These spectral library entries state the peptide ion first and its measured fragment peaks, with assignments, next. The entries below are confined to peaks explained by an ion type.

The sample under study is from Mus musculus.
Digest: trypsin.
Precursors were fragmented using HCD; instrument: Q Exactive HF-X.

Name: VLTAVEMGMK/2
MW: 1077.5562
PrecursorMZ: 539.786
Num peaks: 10
84.045 9 Imm-E-H2O
84.081 17 Imm-K-NH3
86.097 100 Imm-L/I
129.102 33 y1-H2O
185.165 39 a2
213.160 15 b2
335.175 4 y3
694.325 5 y6
765.368 5 y7
866.409 14 y8
Probability: 0.99

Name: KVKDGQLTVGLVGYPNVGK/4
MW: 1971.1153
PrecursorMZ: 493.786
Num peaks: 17
136.076 100 Imm-Y
147.113 30 y1
173.129 28 TV-CO internal
201.123 14 TV internal
204.134 12 y2
212.103 34 PN internal
257.652 12 y5 2+
303.202 16 y3
311.171 18 PNV internal
485.283 70 b9 2+
513.805 11 b10 2+
514.299 96 y5
570.344 9 b11 2+
677.358 9 y6
734.380 47 y7
870.489 5 b8
1026.590 16 b10
Probability: 0.99

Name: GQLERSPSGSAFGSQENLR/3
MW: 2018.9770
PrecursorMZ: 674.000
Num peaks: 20
169.061 15 b2-NH3
175.119 24 y1
186.088 25 b2
363.165 5 GSAF internal
402.248 10 y3
475.740 7 y8 2+
491.240 8 b10-H2O 2+
531.290 19 y4
535.766 7 b11 2+
659.348 18 y5
746.380 28 y6
785.394 8 y7-H2O
786.378 8 y7-NH3
803.400 100 y7
861.413 14 y16 2+
917.955 28 y17 2+
950.468 44 y8
1021.505 9 y9
1042.524 17 a11
1070.526 40 b11
Probability: 0.99